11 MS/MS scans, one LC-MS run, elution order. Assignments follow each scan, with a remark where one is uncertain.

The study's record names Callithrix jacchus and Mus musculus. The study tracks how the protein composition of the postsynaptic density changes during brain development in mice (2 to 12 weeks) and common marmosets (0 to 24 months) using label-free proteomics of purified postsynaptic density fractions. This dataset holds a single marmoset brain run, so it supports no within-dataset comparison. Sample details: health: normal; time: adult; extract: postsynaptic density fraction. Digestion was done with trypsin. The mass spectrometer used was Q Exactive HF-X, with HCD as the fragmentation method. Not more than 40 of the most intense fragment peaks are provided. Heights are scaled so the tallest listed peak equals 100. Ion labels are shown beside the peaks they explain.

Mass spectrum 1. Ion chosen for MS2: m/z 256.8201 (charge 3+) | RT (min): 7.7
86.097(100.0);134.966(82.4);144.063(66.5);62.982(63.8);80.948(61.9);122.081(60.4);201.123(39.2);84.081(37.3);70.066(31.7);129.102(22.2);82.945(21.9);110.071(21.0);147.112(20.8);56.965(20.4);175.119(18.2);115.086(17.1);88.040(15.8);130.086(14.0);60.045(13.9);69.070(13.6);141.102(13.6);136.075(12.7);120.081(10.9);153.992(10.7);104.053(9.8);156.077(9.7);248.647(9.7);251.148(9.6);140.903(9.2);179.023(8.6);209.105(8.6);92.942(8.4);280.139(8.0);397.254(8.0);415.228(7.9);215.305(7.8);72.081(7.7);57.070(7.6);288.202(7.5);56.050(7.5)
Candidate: no peptide assigned

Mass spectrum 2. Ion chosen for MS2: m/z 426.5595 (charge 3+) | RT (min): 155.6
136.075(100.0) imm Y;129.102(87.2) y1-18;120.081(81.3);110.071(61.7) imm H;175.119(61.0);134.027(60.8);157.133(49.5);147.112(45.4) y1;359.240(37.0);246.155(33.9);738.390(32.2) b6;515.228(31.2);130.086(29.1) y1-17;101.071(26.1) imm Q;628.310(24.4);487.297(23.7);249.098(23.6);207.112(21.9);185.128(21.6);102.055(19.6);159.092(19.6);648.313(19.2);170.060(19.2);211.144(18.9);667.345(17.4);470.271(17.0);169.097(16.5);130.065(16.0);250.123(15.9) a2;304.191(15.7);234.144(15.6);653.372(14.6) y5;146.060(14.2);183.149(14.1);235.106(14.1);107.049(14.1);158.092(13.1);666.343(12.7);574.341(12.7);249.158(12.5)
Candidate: NYYALLHQQK
Match confidence: 0.50
Alternative assignments: none close

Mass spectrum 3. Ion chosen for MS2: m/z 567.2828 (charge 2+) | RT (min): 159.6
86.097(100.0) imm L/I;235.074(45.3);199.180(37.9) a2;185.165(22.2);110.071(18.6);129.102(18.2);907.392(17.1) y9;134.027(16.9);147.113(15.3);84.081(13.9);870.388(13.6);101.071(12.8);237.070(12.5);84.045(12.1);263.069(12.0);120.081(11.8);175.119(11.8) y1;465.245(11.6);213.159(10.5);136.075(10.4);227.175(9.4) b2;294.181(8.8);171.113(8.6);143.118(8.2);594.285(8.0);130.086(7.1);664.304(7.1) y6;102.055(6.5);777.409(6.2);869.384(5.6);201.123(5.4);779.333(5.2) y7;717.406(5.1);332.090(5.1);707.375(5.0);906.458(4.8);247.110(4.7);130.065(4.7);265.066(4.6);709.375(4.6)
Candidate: LLGADGGC(cm)ITR
Match confidence: 0.35
Alternative assignments: LLQDM(ox)DINR (confidence 0.30)
Another sequence also explains some of the peaks.

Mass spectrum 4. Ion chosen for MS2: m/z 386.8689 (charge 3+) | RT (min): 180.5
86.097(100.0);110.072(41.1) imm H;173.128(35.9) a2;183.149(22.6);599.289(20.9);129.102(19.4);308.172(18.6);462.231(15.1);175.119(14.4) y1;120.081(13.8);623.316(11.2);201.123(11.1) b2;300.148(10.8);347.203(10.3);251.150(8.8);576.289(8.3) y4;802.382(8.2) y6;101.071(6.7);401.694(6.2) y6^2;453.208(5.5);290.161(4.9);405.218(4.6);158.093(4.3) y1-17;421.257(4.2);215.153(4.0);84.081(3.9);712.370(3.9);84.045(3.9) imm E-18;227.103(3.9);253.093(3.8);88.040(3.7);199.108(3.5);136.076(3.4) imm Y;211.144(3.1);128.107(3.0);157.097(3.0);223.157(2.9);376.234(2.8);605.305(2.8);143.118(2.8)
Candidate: TVGVPEHTYR
Match confidence: 0.60
Alternative assignments: none close

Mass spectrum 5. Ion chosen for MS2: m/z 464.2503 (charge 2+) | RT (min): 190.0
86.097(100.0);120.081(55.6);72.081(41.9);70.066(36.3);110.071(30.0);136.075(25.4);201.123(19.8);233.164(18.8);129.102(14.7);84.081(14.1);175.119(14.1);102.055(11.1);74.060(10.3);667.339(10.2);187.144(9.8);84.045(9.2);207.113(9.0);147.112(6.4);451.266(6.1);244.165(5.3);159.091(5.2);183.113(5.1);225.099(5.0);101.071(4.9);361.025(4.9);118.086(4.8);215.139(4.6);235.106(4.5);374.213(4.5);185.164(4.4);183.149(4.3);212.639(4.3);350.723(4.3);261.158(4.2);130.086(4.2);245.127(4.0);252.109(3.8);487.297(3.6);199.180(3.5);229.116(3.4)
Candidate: unassigned

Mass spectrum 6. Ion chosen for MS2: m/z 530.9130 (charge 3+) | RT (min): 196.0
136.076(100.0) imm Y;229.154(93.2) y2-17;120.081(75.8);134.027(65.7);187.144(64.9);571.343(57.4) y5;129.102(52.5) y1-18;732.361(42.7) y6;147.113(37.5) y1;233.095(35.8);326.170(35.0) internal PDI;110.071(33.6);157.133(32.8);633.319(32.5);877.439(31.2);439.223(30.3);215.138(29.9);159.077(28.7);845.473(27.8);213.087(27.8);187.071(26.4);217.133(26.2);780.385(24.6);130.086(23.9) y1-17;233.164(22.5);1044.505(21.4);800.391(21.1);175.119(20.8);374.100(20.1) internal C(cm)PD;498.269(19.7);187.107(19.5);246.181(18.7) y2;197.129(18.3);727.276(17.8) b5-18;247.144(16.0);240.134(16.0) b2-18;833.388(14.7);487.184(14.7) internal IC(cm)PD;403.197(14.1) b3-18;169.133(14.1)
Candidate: EKYC(cm)YIC(cm)PDIVK at M+1
Match confidence: 0.90
Alternative assignments: none close
PTMs: carboxymethylation on C4 and carboxymethylation on C7 | Theoretical neutral mass: 1588.7153 Da | Bonds covered: 4 of 11 | Protein match: Actin related protein 3B (ACTR3B, U3FMY2) | Position in protein: 229-240

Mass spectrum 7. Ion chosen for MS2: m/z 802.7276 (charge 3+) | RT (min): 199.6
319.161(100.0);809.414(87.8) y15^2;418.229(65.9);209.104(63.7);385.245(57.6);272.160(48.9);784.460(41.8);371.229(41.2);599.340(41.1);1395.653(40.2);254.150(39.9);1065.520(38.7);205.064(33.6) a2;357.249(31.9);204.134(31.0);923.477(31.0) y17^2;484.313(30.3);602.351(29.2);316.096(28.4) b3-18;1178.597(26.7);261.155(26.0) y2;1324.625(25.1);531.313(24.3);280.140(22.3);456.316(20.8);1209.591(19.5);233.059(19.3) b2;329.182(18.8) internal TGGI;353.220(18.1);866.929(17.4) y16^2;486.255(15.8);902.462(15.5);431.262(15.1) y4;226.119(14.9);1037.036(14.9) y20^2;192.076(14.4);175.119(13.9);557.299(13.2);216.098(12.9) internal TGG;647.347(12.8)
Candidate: AC(cm)TGGIIDPSTGERFPVTDAVNK
Match confidence: 0.90
Alternative assignments: none close
PTMs: carboxymethylation on C2 | Theoretical neutral mass: 2405.1533 Da | Bonds covered: 7 of 22 | Protein match: Plectin (PLEC, F7H3U5) | Position in protein: 4452-4474

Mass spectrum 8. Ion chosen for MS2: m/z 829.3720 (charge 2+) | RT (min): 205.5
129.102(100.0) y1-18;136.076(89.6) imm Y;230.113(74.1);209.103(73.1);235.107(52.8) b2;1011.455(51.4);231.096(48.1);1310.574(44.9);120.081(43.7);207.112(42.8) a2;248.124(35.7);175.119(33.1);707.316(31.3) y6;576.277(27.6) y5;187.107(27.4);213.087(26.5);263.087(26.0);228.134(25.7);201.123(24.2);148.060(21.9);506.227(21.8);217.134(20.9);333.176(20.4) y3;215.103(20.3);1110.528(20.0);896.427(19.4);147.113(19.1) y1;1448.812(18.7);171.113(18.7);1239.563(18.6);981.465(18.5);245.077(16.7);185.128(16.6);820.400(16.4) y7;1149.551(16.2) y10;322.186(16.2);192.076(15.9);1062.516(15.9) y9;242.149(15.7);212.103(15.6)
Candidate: AYIC(cm)SNQIMGWGEK
Match confidence: 0.99
Alternative assignments: none close
PTMs: carboxymethylation on C4 | Theoretical neutral mass: 1656.7276 Da | Bonds covered: 8 of 13

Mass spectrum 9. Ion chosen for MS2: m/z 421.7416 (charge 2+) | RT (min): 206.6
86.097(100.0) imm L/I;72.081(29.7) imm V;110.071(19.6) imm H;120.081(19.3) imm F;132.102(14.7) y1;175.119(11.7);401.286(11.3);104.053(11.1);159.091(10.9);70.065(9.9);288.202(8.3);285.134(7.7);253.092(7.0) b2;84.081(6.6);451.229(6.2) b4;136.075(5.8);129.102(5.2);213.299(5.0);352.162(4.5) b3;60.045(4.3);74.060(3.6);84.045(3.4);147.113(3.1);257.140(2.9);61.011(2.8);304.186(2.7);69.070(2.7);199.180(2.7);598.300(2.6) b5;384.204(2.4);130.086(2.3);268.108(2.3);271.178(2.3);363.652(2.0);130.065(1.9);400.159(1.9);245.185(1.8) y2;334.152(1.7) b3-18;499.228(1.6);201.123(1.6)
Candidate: HDVVFLI
Match confidence: 0.65
Alternative assignments: none close

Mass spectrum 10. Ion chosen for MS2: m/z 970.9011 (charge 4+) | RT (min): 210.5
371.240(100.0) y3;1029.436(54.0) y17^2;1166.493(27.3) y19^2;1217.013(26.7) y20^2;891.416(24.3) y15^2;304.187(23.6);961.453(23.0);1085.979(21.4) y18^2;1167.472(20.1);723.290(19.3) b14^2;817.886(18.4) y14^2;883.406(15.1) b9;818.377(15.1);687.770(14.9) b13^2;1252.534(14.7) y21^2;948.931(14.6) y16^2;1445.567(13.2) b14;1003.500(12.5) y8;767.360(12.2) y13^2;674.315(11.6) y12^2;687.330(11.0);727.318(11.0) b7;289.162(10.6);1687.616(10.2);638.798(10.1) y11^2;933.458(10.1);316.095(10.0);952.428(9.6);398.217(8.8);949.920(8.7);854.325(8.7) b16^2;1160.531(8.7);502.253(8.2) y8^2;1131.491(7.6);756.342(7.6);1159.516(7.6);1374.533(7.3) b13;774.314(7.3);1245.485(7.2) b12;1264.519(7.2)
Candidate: GKVC(cm)SGHGVC(cm)SNEATC(cm)IC(cm)DFTWAGTDC(cm)SIRDPVR at M+3
Match confidence: 0.90
Alternative assignments: none close
PTMs: carboxymethylation on C4, carboxymethylation on C10, carboxymethylation on C16, carboxymethylation on C18 and carboxymethylation on C27 | Theoretical neutral mass: 3876.5794 Da | Bonds covered: 16 of 33

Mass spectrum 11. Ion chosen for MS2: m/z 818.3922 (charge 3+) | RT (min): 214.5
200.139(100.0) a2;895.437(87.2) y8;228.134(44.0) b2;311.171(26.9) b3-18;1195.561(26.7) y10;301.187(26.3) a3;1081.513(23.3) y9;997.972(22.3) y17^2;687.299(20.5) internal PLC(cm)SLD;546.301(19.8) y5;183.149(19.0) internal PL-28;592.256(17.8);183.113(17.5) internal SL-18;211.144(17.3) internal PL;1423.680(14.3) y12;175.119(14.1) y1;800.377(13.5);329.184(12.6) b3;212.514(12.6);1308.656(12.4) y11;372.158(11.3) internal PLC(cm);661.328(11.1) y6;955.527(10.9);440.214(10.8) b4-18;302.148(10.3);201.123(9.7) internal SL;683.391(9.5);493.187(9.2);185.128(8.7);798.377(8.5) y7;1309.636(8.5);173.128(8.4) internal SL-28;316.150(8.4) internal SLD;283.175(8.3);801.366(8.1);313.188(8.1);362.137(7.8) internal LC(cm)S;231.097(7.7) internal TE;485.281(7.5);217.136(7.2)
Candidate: NITEPLC(cm)SLDINWPHDATQAR at M+1
Match confidence: 0.99
Alternative assignments: none close
PTMs: carboxymethylation on C7 | Theoretical neutral mass: 2451.1489 Da | Bonds covered: 12 of 20